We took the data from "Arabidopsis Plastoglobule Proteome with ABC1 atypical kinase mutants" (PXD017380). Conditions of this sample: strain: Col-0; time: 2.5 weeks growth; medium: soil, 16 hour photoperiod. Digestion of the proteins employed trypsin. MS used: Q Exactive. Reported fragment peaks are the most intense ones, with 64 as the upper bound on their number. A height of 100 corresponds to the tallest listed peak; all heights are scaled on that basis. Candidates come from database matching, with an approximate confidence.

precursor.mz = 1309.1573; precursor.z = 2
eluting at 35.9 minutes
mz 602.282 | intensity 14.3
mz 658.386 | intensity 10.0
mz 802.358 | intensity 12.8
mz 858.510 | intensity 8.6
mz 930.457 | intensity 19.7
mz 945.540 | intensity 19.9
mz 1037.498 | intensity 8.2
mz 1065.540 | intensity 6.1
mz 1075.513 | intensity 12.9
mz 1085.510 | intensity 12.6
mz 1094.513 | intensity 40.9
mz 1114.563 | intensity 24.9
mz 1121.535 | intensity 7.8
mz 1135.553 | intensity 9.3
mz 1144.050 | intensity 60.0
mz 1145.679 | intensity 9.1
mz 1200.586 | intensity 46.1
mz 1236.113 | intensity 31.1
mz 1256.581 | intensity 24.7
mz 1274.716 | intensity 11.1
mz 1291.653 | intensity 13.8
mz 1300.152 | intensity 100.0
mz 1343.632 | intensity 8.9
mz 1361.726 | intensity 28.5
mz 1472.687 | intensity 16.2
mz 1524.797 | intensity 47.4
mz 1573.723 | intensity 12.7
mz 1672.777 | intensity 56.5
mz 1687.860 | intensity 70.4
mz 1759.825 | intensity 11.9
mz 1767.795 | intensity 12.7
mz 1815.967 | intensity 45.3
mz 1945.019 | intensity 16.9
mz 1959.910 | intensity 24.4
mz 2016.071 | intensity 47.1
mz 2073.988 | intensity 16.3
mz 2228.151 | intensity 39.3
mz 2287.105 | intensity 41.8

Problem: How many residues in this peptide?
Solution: The peptide has 24 residues.

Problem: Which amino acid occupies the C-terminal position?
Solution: It is lysine (K).

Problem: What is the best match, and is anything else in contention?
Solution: SKSSPDAEKYYSETVSSLNNVLAK
Match confidence: 99%

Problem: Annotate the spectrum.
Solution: precursor-H2O^2 = 1300.15 | y15 = 1687.86 | b21^2 = 1144.05 | b15 = 1672.78 | y14 = 1524.80 | y18 = 2016.07 | b22^2 = 1200.59 | y16 = 1815.97 | b21 = 2287.11 | b20^2 = 1094.51 | y20 = 2228.15 | b23^2 = 1236.11 | y13 = 1361.73 | y20^2 = 1114.56 | b11 = 1256.58 | b18 = 1959.91 | y9 = 945.54 | b9 = 930.46 | y17 = 1945.02 | b19 = 2073.99 | b13 = 1472.69 | b6 = 602.28 | b10-H2O = 1075.51 | b8 = 802.36 | b14 = 1573.72 | b20-H2O^2 = 1085.51 | b16 = 1759.83 | y12 = 1274.72 | y6 = 658.39 | b21-NH3^2 = 1135.55 | y11 = 1145.68 | b12 = 1343.63 | y8 = 858.51 | b19^2 = 1037.50

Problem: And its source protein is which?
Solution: Oxygen-evolving enhancer protein 3-2, chloroplastic (PSBQ2, Q41932), residues 205 to 228; it is shared, with other genes numbering 1.